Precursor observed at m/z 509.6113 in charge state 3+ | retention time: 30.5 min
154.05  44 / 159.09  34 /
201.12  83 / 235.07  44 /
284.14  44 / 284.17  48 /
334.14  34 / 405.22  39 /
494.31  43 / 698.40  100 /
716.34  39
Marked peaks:
ion	m/z
y2	284.17
y4	494.31
y6	698.40
b2	235.07
b3	334.14
b6	716.34
internal PW	284.14
Imm-W	159.09
Candidates, best first:
- SM(+15.99)VVPWIGFPLHK (prob. 0.99)
Modifications: oxidation on M2
Matched intensity: 70%
Backbone bonds with an ion: 6 of 12
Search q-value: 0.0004
Taxon: Escherichia coli
Specificity: one end was not made by the enzyme
Stretches of unproven order: S1-M2, V4-W6, G8-F9, P10-L11, H12-K13

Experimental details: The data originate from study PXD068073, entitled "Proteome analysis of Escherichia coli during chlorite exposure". Sample from Escherichia coli. Digested with trypsin. Spectra were acquired on Orbitrap Astral.